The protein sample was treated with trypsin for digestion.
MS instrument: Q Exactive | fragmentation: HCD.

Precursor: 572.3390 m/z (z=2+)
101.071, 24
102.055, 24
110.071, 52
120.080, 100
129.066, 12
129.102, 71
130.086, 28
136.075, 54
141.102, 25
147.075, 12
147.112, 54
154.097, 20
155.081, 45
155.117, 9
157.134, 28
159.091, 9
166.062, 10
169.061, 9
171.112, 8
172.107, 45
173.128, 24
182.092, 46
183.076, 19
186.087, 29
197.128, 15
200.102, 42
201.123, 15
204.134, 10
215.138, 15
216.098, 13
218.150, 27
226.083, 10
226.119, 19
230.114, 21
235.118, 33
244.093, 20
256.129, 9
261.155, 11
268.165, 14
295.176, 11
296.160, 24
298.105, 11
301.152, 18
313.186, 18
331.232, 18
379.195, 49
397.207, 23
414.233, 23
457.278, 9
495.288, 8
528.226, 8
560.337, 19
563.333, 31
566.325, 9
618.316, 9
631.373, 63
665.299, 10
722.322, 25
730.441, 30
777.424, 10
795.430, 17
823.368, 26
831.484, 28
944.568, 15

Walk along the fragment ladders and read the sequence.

The precursor ion at m/z 572.3390 carries charge 2+, so its neutral mass is 1142.663 Da.

y ions, from the C-terminus, starting at water plus a proton (19.018):
y1 147.112: +128.094 = K
y2 218.150: +71.038 = A
y3 331.232: +113.082 = L/I
y5 560.337: +229.105 = a gap, perhaps Q + T
y6 631.373: +71.036 = A
y7 730.441: +99.068 = V
y8 831.484: +101.043 = T
y9 944.568: +113.084 = L/I
Remaining mass between the last y ion and MH+: 199.10 = a gap, perhaps A + Q

Reading from the N-terminal end, the b series starts at a proton (1.007):
b2 200.102: +199.095 = a gap, perhaps A + Q
b3 313.186: +113.084 = L/I
b4 414.233: +101.047 = T

Combined: <gap 199.095>LTVA<gap 229.105>LAK. These steps give only the mass of each gap. Read L as L or I.

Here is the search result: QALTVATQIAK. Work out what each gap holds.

199.095 Da is QA, whose residues add up to 199.096.
229.105 Da is TQ, whose residues add up to 229.106.
Whole peptide: calculated 1142.666 Da, measured 1142.663.

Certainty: 99%
Explained peaks:
101.071 a1+
129.102 y1-H2O+
130.086 y1-NH3+
147.112 y1+
171.112 int(VA)
172.107 a2+
182.092 b2-H2O+
183.076 b2-NH3+
197.128 int(LT-H2O)
200.102 b2+
201.123 y2-NH3+
215.138 int(LT)
218.150 y2+
230.114 int(TQ)
295.176 b3-H2O+
296.160 b3-NH3+
313.186 b3+
331.232 y3+
397.207 b4-NH3+
414.233 b4+
495.288 b5-H2O+
560.337 y5+
563.333 p-H2O++
566.325 b6-H2O+
631.373 y6+
730.441 y7+
795.430 b8-H2O+
831.484 y8+
944.568 y9+